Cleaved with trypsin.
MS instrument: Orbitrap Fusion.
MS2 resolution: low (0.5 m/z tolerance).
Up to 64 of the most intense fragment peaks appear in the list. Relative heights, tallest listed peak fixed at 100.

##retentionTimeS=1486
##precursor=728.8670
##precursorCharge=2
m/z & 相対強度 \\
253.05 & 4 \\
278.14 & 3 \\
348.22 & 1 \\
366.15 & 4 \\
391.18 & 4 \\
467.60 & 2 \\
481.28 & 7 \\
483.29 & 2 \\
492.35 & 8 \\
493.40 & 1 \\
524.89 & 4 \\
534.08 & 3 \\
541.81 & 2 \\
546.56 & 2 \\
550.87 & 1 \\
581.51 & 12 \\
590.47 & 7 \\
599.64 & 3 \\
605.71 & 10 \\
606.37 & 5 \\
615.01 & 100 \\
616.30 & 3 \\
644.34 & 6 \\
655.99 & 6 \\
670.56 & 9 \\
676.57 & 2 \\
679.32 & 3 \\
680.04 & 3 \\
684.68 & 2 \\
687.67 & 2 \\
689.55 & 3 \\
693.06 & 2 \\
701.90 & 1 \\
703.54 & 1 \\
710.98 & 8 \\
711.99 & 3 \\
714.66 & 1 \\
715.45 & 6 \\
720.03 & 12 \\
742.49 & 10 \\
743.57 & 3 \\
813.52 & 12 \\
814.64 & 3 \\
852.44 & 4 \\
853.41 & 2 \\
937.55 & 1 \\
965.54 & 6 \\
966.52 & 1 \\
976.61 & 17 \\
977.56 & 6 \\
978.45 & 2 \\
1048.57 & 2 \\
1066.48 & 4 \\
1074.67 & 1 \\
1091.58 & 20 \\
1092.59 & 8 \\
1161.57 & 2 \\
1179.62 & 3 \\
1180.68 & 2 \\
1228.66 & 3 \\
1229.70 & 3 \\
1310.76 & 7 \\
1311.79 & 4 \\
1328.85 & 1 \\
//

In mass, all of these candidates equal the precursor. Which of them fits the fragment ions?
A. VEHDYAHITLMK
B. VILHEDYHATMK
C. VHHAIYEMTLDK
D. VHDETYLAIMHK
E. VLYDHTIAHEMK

A fits best.

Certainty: firm, 99%
Fragment matches: 278.14 is y2, 348.22 is b3-H2O, 366.15 is b3, 391.18 is y3, 481.28 is b4, 492.35 is y4, 493.40 is y4 iso1, 581.51 is b10-H2O 2+, 615.01 is y10 2+, 616.30 is a5, 644.34 is b5, 670.56 is y11-H2O 2+, 679.32 is y11 2+, 715.45 is b6, 720.03 is precursor-H2O 2+, 742.49 is y6, 743.57 is y6 iso1, 813.52 is y7, 814.64 is y7 iso1, 852.44 is b7, 853.41 is b7 iso1, 965.54 is b8, 966.52 is b8 iso1, 976.61 is y8, 977.56 is y8 iso1, 1048.57 is b9-H2O, 1066.48 is b9, 1091.58 is y9, 1092.59 is y9 iso1, 1179.62 is b10, 1180.68 is b10 iso1, 1228.66 is y10, 1310.76 is b11, 1311.79 is b11 iso1